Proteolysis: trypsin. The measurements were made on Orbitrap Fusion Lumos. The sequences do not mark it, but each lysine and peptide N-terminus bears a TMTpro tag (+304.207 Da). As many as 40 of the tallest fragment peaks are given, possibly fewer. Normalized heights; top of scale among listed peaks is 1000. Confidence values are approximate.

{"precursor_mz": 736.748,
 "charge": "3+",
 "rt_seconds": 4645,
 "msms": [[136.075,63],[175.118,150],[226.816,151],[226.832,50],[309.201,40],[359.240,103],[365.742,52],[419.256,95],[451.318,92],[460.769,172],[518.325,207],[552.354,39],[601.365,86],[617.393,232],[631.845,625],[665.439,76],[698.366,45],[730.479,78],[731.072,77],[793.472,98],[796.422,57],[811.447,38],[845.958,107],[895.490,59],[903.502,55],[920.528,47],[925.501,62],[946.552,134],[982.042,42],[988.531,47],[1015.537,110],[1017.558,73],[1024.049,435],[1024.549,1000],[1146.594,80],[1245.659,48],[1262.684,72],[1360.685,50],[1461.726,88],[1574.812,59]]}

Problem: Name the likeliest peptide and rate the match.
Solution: NVVITDVNEYRLELAR [99%]

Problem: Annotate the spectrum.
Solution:
- Y immonium, 136.075
- y1, 175.118
- y3, 359.240
- b1, 419.256
- y7^2, 460.769
- b2, 518.325
- y5, 601.365
- b3, 617.393
- y10^2, 631.845
- b4, 730.479
- parent-17^3, 731.072
- y13^2, 796.422
- y14^2, 845.958
- y15^2, 895.490
- y7-17, 903.502
- y7, 920.528
- b13^2, 925.501
- b6, 946.552
- b14^2, 982.042
- b15^2, 1017.558
- y9-17, 1146.594
- y10-17, 1245.659
- y10, 1262.684
- y11-17, 1360.685
- y12-17, 1461.726
- y13-17, 1574.812

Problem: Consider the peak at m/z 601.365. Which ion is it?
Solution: The peak at m/z 601.365 is assigned to y5, which represents the last 5 residues (LELAR), charge 1+.

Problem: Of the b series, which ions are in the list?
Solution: b1, b2, b3, b4, b6, b13, b14 and b15.

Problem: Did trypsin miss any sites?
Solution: Missed cleavage count: 1; located after R11.